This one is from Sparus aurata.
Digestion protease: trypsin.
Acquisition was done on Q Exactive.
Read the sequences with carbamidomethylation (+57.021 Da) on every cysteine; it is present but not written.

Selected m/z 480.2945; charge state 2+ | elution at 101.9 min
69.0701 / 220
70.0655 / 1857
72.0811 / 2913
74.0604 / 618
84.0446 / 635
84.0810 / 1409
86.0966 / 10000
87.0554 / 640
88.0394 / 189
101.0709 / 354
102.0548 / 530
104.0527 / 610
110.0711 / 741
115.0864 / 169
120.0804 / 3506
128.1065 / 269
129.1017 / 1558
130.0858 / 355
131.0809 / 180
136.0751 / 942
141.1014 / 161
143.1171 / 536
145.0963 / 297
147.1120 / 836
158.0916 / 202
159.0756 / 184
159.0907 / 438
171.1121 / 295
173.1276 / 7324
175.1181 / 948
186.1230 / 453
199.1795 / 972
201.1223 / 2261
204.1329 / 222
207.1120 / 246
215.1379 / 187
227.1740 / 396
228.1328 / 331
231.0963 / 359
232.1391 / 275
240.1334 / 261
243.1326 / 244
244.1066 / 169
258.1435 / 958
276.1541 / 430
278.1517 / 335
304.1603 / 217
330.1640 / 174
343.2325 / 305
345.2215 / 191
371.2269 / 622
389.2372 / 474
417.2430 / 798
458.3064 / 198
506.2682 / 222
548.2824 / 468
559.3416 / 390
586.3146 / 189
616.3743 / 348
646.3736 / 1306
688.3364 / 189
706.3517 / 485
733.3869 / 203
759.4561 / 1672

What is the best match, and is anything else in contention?
SIISGLLEK - 0.99

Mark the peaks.
86.0966 L/I immonium | 173.1276 a2 | 201.1223 b2 | 759.4561 y7 | 129.1017 y1-H2O | 84.0810 K-NH3 immonium | 646.3736 y6 | 199.1795 int. II-CO | 258.1435 y2-H2O | 147.1120 y1 | 84.0446 E-H2O immonium | 371.2269 y3-H2O | 143.1171 int. GL-CO | 102.0548 E immonium | 389.2372 y3 | 276.1541 y2 | 227.1740 int. II | 559.3416 y5 | 130.0858 y1-NH3 | 171.1121 int. GL | 243.1326 int. LE | 215.1379 int. LE-CO

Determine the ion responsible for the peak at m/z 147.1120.
m/z 147.1120 is labelled y1, which refers to the last residue (K), charge 1+.

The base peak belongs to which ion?
m/z 86.0966 is assigned as L/I immonium, that is, the immonium ion of leucine or isoleucine.